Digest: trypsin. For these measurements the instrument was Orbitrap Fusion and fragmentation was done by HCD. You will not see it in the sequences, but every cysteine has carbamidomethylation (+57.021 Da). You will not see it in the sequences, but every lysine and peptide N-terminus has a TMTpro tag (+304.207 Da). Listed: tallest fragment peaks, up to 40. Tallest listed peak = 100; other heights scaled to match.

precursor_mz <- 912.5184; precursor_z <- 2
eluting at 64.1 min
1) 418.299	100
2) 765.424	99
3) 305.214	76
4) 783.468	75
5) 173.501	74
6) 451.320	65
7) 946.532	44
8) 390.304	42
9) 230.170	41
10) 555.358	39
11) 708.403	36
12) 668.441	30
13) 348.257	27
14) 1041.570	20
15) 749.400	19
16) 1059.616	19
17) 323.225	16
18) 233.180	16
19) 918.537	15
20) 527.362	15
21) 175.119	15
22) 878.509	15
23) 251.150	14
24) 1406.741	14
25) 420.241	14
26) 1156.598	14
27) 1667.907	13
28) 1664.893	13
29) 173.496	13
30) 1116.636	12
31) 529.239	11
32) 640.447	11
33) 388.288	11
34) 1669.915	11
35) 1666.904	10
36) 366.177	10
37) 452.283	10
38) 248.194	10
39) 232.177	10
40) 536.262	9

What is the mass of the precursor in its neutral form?
1823.022 Da, found by subtracting 1.00728 from the m/z and multiplying the difference by 2.

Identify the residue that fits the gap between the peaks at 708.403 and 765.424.
The spacing comes out at 57.021. That corresponds to glycine (G), residue mass 57.021.

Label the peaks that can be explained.
y1 +K	451.320
y3 +PC	708.403
y4 +G	765.424
y5 +I	878.509
y6 +Y	1041.570
y7 +D	1156.598
y9 +HL	1406.741
b1 +L	418.299
b2 +H	555.358
b3 +L	668.441
b4 +D	783.468
b5 +Y	946.532
b6 +I	1059.616
b7 +G	1116.636
a1	390.304
a2	527.362
a3	640.447
a5	918.537
int HL	251.150
int HLD	366.177
int HLDY	529.239
cleaved tag	305.214

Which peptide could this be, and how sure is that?
#1 LHLDYIGPCK	near certain